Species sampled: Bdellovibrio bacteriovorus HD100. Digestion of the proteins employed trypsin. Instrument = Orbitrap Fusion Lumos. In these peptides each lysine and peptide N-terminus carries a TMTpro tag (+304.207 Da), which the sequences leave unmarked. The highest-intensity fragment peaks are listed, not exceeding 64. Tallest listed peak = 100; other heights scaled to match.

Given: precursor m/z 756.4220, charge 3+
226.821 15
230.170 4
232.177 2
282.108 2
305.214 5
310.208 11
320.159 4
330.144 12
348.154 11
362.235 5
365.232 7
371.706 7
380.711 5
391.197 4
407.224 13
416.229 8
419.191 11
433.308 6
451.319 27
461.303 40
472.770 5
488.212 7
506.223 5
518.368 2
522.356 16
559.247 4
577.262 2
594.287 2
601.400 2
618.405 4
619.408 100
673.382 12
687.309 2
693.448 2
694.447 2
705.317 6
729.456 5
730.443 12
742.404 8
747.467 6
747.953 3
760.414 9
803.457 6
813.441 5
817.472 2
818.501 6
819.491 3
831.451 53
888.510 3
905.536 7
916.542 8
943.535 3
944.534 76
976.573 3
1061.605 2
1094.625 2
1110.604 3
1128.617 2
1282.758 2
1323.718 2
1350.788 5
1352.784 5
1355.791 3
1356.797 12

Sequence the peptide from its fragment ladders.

The precursor is at m/z 756.4220, its charge is 3+, and its neutral mass is 2266.244 Da.

y series, read from the C-terminus, starting from water plus a proton (19.018):
y1 451.319: +432.301 = K(+304.21)
y2 522.356: +71.037 = A
y3 619.408: +97.052 = P
y4 747.467: +128.059 = Q
y5 818.501: +71.034 = A
y6 905.536: +87.035 = S
y7 976.573: +71.037 = A
y(n) 1323.718: +347.145 = an unresolved gap
Last y ion to MH+: 943.53 = an unresolved gap

b ions in order from the N-terminus, measured from a proton (1.007):
b1 362.235: +361.228 = G with the terminal +304.21
b2 461.303: +99.068 = V
b4 673.382: +212.079 = a gap that may be D + P (this step gives no order)
b5 760.414: +87.032 = S
b6 831.451: +71.037 = A
b7 944.534: +113.083 = L/I
b9 1128.617: +184.083 = a gap that may be P + S (this step gives no order)

From b 1128.617, y 976.573 and the neutral mass: 163.07 = Y

Partial sequence: GV(212.079 Da)SAL(184.083 Da)YASAQPAK. Leu and Ile weigh the same, so both are written L.

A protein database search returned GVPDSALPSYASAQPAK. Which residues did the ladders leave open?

Gap 212.079 -> PD (212.080)
Gap 184.083 -> PS (184.085)
Total: 2266.245 Da calculated, 2266.244 Da from the precursor.

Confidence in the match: 0.99
Ions assigned:
- 451.319: y1
- 522.356: y2
- 619.408: y3
- 310.208: y3 2+
- 747.467: y4
- 818.501: y5
- 905.536: y6
- 976.573: y7
- 1323.718: y10
- 362.235: b1
- 461.303: b2
- 673.382: b4
- 760.414: b5
- 831.451: b6
- 944.534: b7
- 1128.617: b9
- 601.400: y3-H2O
- 729.456: y4-H2O
- 730.443: y4-NH3
- 888.510: y6-NH3
- 742.404: b5-H2O
- 813.441: b6-H2O
- 1110.604: b9-H2O
- 433.308: a2
- 803.457: a6
- 916.542: a7
- 330.144: int PSY-H2O
- 348.154: int PSY
- 419.191: int PSYA
- 506.223: int PSYAS
- 577.262: int PSYASA
- 305.214: tag ion